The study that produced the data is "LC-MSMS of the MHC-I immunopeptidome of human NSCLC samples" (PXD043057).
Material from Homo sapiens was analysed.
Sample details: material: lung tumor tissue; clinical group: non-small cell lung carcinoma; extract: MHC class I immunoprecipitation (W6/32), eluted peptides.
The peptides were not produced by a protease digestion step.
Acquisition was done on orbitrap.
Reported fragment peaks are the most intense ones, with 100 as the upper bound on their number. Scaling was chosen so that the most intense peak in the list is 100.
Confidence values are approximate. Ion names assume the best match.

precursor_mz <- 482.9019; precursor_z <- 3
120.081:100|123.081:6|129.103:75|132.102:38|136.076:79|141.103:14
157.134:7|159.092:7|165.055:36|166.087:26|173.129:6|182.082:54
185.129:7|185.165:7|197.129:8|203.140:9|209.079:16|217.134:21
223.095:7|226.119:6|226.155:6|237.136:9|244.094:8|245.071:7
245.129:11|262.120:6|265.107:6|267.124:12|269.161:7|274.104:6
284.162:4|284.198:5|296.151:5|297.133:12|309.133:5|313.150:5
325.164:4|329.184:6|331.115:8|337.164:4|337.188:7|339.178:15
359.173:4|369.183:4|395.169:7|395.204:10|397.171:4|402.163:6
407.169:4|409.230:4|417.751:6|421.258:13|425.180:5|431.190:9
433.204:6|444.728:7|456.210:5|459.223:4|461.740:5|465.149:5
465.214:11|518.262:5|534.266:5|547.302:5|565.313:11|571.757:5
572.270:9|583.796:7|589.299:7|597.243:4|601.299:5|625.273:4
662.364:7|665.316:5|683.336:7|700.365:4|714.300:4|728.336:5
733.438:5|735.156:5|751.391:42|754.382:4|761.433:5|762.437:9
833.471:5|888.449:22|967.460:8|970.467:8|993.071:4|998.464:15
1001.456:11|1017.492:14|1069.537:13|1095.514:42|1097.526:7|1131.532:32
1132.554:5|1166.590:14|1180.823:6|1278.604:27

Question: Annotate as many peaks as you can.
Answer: 182.082 y1 +Y | 565.313 y4 +RQV | 751.391 y5 +W | 888.449 y6 +H | 444.728 y6++ | 1017.492 y7 +E | 1131.532 y8 +N | 1278.604 y9 +F | 459.223 y10+++ +P | 547.302 y4-H2O | 141.103 a2 | 359.173 int. PFN | 625.273 int. PFNEH | 120.081 imm F | 136.076 imm Y | 159.092 imm W

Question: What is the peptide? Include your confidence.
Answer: APFNEHWRQVY
Assignment confidence: 0.99